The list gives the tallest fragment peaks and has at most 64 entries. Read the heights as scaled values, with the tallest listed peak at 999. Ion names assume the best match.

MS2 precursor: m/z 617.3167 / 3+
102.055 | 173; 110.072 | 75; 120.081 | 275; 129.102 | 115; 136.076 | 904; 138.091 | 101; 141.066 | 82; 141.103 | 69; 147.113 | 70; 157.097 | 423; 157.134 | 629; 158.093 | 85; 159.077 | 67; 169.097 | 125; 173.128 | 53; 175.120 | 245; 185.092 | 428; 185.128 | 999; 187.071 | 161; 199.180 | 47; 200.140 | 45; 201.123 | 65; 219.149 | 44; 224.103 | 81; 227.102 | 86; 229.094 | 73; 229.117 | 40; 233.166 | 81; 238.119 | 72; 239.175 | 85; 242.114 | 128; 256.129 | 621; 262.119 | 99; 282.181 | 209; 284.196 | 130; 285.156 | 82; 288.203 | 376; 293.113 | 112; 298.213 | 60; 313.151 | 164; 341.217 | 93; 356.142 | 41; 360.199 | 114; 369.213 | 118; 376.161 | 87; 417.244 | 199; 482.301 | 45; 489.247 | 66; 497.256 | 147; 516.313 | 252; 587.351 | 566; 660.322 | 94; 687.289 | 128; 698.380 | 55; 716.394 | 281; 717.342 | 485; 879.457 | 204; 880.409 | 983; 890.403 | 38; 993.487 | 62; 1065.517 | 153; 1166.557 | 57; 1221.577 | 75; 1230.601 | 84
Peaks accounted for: 175.12 [y1 +R], 360.20 [y3 +NA], 497.26 [y4 +H], 660.32 [y5 +Y], 717.34 [y6 +G], 880.41 [y7 +Y], 993.49 [y8 +I], 1221.58 [y10 +NN], 185.09 [b2 +SP], 256.13 [b3 +A], 369.21 [b4 +L], 482.30 [b5 +L], 158.09 [y1-NH3], 238.12 [b3-H2O], 157.10 [a2], 341.22 [a4], 141.10 [int PA-CO], 157.13 [int AL-CO], 169.10 [int PA], 185.13 [int AL], 229.09 [int NN], 262.12 [int FN], 282.18 [int PAL], 298.21 [int ALL], 376.16 [int FNN], 489.25 [int LFNN], 110.07 [immonium H], 120.08 [immonium F], 136.08 [immonium Y]
Proposed sequence: SPALLFNNIYGYHNAR, probability 0.99
Matched intensity: 64% | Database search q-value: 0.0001 | Species: Bacillus subtilis | Residues whose order the peaks leave open: S1-P2, N14-A15

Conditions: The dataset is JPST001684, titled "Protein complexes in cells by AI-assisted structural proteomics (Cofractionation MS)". The sample was sourced from Bacillus subtilis subsp. subtilis str. 168. Sample details: strain: 168. For digestion, trypsin was used. The measurements were made on Q Exactive.